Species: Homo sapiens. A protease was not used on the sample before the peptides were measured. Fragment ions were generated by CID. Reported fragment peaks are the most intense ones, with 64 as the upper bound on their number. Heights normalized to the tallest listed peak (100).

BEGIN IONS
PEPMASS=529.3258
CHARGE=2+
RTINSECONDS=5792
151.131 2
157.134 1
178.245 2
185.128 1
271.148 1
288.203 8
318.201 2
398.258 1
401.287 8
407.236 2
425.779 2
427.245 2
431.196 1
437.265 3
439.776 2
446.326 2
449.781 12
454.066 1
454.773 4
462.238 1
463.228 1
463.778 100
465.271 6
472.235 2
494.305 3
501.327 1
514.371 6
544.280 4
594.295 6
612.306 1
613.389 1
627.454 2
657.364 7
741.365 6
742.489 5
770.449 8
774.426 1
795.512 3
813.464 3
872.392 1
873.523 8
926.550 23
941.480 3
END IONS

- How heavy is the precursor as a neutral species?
  Neutral mass = 2 × (m/z − 1.00728) = 1056.637 Da.

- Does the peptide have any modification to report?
  No, none.

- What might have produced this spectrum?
  AIMDLLLRL (confidence 0.85) or ALMDLLLRL (confidence 0.10)
Mass alone cannot separate the I and L versions.

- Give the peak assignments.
  288.203 is y2+, 401.287 is y3+, 514.371 is y4+, 627.454 is y5+, 742.489 is y6+, 873.523 is y7+, 437.265 is y7++, 185.128 is b2+, 431.196 is b4+, 544.280 is b5+, 657.364 is b6+, 770.449 is b7+, 926.550 is b8+, 463.778 is b8++, 454.773 is b8-H2O++, 157.134 is a2+

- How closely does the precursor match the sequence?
  m/z (calc) = 529.3255; error = +0.5 ppm.